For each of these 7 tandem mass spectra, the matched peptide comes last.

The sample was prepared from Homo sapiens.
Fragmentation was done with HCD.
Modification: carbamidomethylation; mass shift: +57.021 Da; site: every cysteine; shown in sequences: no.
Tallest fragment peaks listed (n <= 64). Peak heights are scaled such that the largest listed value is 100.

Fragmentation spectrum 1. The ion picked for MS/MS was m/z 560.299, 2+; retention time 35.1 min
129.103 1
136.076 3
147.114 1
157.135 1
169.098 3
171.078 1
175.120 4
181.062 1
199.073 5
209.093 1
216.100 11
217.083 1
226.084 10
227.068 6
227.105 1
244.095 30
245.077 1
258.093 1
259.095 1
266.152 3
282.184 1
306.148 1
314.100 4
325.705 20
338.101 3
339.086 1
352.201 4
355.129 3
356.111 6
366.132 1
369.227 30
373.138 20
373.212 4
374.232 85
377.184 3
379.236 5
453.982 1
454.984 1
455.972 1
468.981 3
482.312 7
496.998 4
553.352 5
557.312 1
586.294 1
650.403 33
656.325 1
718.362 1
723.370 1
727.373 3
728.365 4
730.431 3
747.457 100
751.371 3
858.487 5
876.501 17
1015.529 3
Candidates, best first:
#1 NEEPPALPPR (prob. 0.99)
PTMs: none
Bonds covered: 7 of 9
Protein: Hematopoietic lineage cell-specific protein (HCLS1, P14317)
Explained peaks: 169.098 internal PA, 175.120 y1, 209.093 internal EP-H2O, 216.100 a2, 226.084 b2-H2O, 227.068 b2-NH3, 227.105 internal EP, 244.095 b2, 259.095 internal EE, 266.152 internal PPA, 282.184 internal PAL, 325.705 y6++, 352.201 y3-NH3, 355.129 b3-H2O, 356.111 b3-NH3, 369.227 y3, 373.138 b3, 374.232 y7++, 379.236 internal PPAL, 482.312 y4, 553.352 y5, 650.403 y6, 723.370 a7, 730.431 y7-NH3, 747.457 y7, 751.371 b7, 858.487 y8-H2O, 876.501 y8

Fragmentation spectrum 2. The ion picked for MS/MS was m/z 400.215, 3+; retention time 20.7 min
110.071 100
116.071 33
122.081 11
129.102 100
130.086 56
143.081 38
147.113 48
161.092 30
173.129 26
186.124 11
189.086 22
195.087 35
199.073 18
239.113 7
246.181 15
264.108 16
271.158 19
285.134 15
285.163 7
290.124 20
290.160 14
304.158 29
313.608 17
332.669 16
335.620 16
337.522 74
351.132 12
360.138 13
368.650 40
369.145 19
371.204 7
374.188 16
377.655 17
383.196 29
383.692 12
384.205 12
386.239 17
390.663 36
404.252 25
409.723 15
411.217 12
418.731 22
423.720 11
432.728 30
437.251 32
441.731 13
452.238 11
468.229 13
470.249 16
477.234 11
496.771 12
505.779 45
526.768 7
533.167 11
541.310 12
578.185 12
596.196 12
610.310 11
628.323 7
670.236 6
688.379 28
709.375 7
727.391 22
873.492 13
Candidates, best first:
#1 STHGKFHGTVK (prob. 0.99)
PTMs: none
Bonds covered: 8 of 10
Protein: Glyceraldehyde-3-phosphate dehydrogenase (GAPDH, P04406)
Explained peaks: 110.071 immonium H, 129.102 y1-H2O, 130.086 y1-NH3, 147.113 y1, 161.092 a2, 189.086 b2, 246.181 y2, 271.158 y5++, 337.522 y9+++, 371.204 y10+++, 386.239 y4-H2O, 404.252 y4, 437.251 y8++, 468.229 b9-H2O++, 470.249 internal HGKF, 477.234 b9++, 496.771 y9-H2O++, 505.779 y9++, 526.768 b10++, 541.310 y5, 688.379 y6, 873.492 y8

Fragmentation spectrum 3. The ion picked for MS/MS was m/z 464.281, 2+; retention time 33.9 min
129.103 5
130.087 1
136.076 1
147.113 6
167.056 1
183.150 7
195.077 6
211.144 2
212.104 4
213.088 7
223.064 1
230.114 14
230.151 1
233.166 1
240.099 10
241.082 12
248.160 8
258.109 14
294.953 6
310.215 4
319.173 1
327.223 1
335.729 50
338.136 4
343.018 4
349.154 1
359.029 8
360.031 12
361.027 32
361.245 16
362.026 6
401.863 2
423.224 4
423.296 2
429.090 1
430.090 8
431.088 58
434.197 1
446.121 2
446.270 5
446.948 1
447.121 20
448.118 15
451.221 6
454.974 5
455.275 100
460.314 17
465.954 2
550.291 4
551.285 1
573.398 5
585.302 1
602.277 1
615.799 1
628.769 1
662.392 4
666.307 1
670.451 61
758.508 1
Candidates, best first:
#1 QEPIVLTK (prob. 0.99)
PTMs: none
Bonds covered: 6 of 7
Protein: Rho GTPase-activating protein 12 (ARHGAP12, Q8IWW6)
Explained peaks: 129.103 y1-H2O, 130.087 y1-NH3, 147.113 y1, 183.150 internal PI-CO, 211.144 internal PI, 230.114 a2, 230.151 y2-H2O, 240.099 b2-H2O, 241.082 b2-NH3, 248.160 y2, 258.109 b2, 310.215 internal PIV, 335.729 y6++, 338.136 b3-NH3, 361.245 y3, 423.296 internal PIVL, 451.221 b4-NH3, 455.275 p-H2O++, 460.314 y4, 550.291 b5-NH3, 573.398 y5, 662.392 b6-H2O, 670.451 y6

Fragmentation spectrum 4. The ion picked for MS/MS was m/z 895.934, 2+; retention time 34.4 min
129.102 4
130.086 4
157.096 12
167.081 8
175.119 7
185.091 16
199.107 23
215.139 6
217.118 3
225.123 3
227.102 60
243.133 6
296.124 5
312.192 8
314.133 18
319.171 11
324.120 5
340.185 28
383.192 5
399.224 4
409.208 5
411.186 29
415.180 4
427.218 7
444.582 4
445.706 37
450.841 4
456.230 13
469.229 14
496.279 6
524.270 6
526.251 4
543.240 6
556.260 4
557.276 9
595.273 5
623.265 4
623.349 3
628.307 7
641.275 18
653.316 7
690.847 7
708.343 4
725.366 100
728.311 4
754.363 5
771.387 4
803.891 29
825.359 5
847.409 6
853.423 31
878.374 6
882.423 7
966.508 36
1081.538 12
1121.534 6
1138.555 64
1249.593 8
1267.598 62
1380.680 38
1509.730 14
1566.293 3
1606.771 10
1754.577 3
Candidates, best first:
#1 PSPEIEGDLQPATHGSR (prob. 0.99)
PTMs: none
Bonds covered: 15 of 16
Protein: NADH dehydrogenase [ubiquinone] 1 alpha subcomplex subunit 8 (NDUFA8, P51970)
Explained peaks: 157.096 a2, 167.081 b2-H2O, 175.119 y1, 185.091 b2, 199.107 internal PE-CO, 215.139 internal EI-CO, 225.123 internal EI-H2O, 227.102 internal PE, 243.133 internal EI, 296.124 internal SPE-H2O, 314.133 internal SPE, 319.171 y3, 340.185 internal PEI, 383.192 a4, 411.186 b4, 415.180 internal IEGD, 427.218 y8++, 456.230 y4, 469.229 internal PEIE, 524.270 b5, 526.251 internal PEIEG, 557.276 y5, 628.307 y6, 641.275 internal PEIEGD, 653.316 b6, 690.847 y13++, 708.343 y7-NH3, 725.366 y7, 803.891 y15++, 825.359 b8, 847.409 y16++, 853.423 y8, 966.508 y9, 1081.538 y10, 1121.534 y11-NH3, 1138.555 y11, 1249.593 y12-H2O, 1267.598 y12, 1380.680 y13, 1509.730 y14, 1606.771 y15

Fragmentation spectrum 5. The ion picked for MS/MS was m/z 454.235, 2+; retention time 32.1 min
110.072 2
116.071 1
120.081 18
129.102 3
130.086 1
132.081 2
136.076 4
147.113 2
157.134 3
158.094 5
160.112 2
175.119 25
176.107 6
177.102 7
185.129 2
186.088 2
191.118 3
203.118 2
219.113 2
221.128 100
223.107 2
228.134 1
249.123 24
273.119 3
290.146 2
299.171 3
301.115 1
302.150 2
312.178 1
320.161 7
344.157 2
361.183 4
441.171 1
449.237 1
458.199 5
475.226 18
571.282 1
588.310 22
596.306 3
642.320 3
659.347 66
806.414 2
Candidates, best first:
#1 TFALNADR (prob. 0.99)
PTMs: none
Bonds covered: 7 of 7
Protein: Large ribosomal subunit protein mL65 (MRPS30, Q9NP92)
Explained peaks: 120.081 immonium F, 157.134 internal AL-CO, 158.094 y1-NH3, 175.119 y1, 185.129 internal AL, 186.088 internal NA, 191.118 internal FA-CO, 219.113 internal FA, 221.128 a2, 228.134 internal LN, 249.123 b2, 273.119 y2-NH3, 290.146 y2, 299.171 internal ALN, 301.115 internal NAD, 302.150 b3-H2O, 320.161 b3, 344.157 y3-NH3, 361.183 y3, 458.199 y4-NH3, 475.226 y4, 571.282 y5-NH3, 588.310 y5, 642.320 y6-NH3, 659.347 y6, 806.414 y7

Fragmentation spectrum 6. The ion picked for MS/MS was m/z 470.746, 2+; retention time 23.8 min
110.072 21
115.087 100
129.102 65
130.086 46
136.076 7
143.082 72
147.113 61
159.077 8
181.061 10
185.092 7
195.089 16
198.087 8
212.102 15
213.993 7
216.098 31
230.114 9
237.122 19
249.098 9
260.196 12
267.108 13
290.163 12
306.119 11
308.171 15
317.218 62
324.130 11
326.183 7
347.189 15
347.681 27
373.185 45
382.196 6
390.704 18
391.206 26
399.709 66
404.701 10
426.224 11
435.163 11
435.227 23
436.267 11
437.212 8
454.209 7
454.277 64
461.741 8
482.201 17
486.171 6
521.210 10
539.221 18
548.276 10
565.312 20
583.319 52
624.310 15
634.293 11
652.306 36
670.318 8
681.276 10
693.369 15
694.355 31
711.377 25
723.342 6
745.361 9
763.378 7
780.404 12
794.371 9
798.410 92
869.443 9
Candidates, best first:
#1 AASQEHGLK (prob. 0.99)
PTMs: none
Bonds covered: 8 of 8
Protein: Large ribosomal subunit protein bL20m (MRPL20, Q9BYC9)
Explained peaks: 110.072 immonium H, 115.087 a2, 129.102 y1-H2O, 130.086 y1-NH3, 143.082 b2, 147.113 y1, 159.077 internal AS, 195.089 internal HG, 198.087 internal SQ-H2O, 212.102 b3-H2O, 216.098 internal SQ, 230.114 b3, 249.098 internal EH-H2O, 260.196 y2, 267.108 internal EH, 306.119 internal EHG-H2O, 308.171 internal HGL, 317.218 y3, 324.130 internal EHG, 347.189 y6-H2O++, 347.681 y6-NH3++, 390.704 y7-H2O++, 399.709 y7++, 426.224 y8-H2O++, 435.227 y8++, 436.267 y4-H2O, 437.212 internal EHGL, 454.277 y4, 461.741 p-H2O++, 482.201 internal SQEH, 565.312 y5-H2O, 583.319 y5, 693.369 y6-H2O, 694.355 y6-NH3, 711.377 y6, 780.404 y7-H2O, 794.371 b8, 798.410 y7, 869.443 y8

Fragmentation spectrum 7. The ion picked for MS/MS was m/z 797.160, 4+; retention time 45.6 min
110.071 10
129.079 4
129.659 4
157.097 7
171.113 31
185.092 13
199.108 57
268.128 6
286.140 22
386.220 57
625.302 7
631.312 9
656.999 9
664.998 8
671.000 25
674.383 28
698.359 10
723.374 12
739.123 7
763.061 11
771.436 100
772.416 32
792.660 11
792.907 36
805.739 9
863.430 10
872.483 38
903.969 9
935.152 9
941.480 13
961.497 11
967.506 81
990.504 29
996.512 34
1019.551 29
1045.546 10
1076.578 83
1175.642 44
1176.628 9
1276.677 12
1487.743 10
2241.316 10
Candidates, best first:
#1 TPSPSSSRPISPGLSYASHTVGFTPPTSLTR (prob. 0.90)
PTMs: none
Bonds covered: 10 of 30
Protein: Coiled-coil domain-containing protein 6 (CCDC6, Q16204)
Explained peaks: 110.071 immonium H, 157.097 internal VG, 171.113 a2, 185.092 internal PS, 199.108 b2, 268.128 b3-H2O, 286.140 b3, 386.220 y7++, 671.000 b20+++, 674.383 y6, 771.436 y7, 792.660 p-H2O++++, 792.907 p-NH3++++, 805.739 b24+++, 872.483 y8, 935.152 y27+++, 967.506 y28+++, 996.512 y19++, 1019.551 y9, 1076.578 y10, 1175.642 y11